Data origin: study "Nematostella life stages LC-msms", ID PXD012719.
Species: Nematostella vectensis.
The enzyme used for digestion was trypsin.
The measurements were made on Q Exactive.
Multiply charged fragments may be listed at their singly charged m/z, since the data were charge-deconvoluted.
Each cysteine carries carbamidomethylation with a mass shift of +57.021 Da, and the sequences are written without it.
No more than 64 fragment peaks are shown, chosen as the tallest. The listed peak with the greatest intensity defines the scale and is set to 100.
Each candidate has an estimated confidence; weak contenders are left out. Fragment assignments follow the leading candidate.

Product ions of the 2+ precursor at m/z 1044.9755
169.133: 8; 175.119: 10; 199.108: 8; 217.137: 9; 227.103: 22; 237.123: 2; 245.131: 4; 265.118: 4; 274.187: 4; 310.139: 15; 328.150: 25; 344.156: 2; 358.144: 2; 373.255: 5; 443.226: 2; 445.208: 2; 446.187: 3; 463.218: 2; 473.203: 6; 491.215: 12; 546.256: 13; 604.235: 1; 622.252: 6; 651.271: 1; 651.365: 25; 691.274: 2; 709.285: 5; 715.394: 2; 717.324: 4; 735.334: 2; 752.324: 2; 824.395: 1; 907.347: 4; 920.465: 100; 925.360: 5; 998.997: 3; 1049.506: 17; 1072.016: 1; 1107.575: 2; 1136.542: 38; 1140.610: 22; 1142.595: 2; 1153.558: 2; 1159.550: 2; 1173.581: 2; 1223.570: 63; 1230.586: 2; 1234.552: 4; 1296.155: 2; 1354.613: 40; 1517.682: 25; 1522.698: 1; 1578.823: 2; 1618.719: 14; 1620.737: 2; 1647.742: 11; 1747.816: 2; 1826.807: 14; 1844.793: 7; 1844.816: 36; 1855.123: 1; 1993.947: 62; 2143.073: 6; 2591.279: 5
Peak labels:
y1 +R	175.119
y2 +V	274.187
y3 +V	373.255
y5 +MF	651.365
y8 +PGD	920.465
y9 +E	1049.506
y10 +S	1136.542
y11 +S	1223.570
y12 +M	1354.613
y13 +Y	1517.682
y14 +T	1618.719
y16 +PE	1844.816
b2 +IM	245.131
b6	735.334
y16-H2O	1826.807
b6-H2O	717.324
a2	217.137
int PE-CO	199.108
int PE	227.103
int TY-CO	237.123
int TY	265.118
int PET-H2O	310.139
int PET	328.150
int MPE	358.144
int PETY	491.215
int PETYM	622.252
int PETYMS	709.285
Peptide call: IMPETYMSSEPGDMFVVR
Estimated probability: 0.99
Close rivals: none
Formula: C91H141N21O29S3; Precursor error: -0.1 ppm; Share of listed intensity explained: 72%; Backbone bonds with an ion: 12 of 17; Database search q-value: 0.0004; From protein: Carbonic anhydrase (NEMVEDRAFT_v1g186479, A7S717); Precursor neutral mass: 2087.936 Da; Order not shown by the fragments: I1-M2, P3-E4, P11-D13, M14-F15